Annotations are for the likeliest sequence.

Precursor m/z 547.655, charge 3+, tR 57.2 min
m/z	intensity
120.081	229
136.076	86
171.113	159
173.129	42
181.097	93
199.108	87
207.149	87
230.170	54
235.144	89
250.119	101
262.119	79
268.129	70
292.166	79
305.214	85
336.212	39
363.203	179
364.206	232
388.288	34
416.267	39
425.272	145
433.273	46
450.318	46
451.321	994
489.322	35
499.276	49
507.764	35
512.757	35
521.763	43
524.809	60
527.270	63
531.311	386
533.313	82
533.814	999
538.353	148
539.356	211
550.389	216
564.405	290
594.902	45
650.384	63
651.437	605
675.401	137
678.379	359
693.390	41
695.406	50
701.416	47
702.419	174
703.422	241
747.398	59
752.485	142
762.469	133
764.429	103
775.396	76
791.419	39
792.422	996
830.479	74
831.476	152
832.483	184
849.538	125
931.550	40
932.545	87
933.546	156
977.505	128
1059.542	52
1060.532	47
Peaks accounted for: 451.321 y1 +K(tmtpro); 564.405 y2 +I; 651.437 y3 +S; 752.485 y4 +T; 849.538 y5 +P; 425.272 y5(2+); 531.311 b2 +(tmtpro)-PE; 678.379 b3 +F; 792.422 b4 +N; 416.267 y5-H2O(2+); 775.396 b4-NH3; 1059.542 b7-H2O; 1060.532 b7-NH3; 650.384 a3; 764.429 a4; 171.113 int. PT-CO; 181.097 int. PT-H2O; 199.108 int. PT; 262.119 int. FN; 120.081 imm. F; 305.214 cleaved tag
Proposed sequence: (tmtpro)-PEFNPTSIK(tmtpro) - 99%
Formula: C63[13C]14H123N13[15N]4O21; Monoisotopic mass: 1639.9431 Da; Bonds covered: 7 of 8; From protein: Dynactin subunit 4 (Dctn4, Q8CBY8); Stretches of unproven order: P1-E2

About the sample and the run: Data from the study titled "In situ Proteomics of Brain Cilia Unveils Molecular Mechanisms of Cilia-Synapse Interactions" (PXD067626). The biological source of the sample is Mus musculus. Sample conditions: extract: streptavidin-enriched biotinylated proteins; fraction: fraction 7. Enzyme: trypsin. The spectra were recorded with HCD fragmentation.